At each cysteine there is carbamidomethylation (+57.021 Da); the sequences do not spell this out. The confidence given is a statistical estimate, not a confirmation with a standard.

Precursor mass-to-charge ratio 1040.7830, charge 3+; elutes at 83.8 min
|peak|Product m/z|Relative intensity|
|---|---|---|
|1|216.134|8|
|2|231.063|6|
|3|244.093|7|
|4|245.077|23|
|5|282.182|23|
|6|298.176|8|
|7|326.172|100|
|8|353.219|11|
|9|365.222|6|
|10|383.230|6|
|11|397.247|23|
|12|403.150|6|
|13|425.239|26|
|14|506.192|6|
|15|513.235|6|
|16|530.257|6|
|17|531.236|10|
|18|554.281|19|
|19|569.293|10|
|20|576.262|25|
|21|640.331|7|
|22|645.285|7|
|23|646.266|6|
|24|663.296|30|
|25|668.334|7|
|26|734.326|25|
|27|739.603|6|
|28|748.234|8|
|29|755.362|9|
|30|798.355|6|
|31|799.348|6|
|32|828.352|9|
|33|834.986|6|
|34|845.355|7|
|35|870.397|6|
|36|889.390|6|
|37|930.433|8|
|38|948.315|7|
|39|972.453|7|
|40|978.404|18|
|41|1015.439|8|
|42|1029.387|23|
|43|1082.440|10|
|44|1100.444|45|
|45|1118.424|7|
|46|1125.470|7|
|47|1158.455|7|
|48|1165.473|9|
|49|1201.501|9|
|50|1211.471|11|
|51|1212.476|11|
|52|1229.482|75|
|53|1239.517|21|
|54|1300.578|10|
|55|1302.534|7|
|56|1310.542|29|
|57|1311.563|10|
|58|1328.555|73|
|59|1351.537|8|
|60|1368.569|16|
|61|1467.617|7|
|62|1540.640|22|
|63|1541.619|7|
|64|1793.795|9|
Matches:
  APLATGEDDDDEVPDLVENFDEASKNEAN(deam) (confidence 0.55)
  APLATGEDDDDEVPDLVENFDEASKN(deam)EAN (confidence 0.45)
Localization is not certain.
From protein: Transcription factor BTF3 (BTF3, P20290)
Interpreted peaks for the leading candidate: 326.172 is EVP internal | 1229.482 is b12 | 1328.555 is b13 | 1100.444 is b11 | 663.296 is y6 | 1310.542 is b13-H2O | 425.239 is VPDL internal | 576.262 is y5 | 734.326 is y7 | 282.182 is b3 | 245.077 is ED internal | 1540.640 is b15 | 1239.517 is y11 | 554.281 is PDLVE internal | 978.404 is y9 | 1368.569 is y12 | 1212.476 is b12-H2O isotope | 1211.471 is b12-H2O | 353.219 is b4 | 1082.440 is b11-H2O | 569.293 is PLATGE internal | 755.362 is b8 | 1351.537 is y12-NH3 | 216.134 is SK internal | 645.285 is y6-H2O | 1467.617 is y13 | 244.093 is EN internal | 845.355 is y8-H2O | 640.331 is b7 | 1125.470 is y10 | 403.150 is TGED internal | 506.192 is ENFD internal | 646.266 is y6-NH3 | 231.063 is DD internal | 870.397 is b9 | 383.230 is PLAT internal

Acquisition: Species of origin: Homo sapiens. Sample conditions: material: cultured colon cancer cells; method: Q Exactive LC-MS/MS. Ion dissociation was performed by HCD.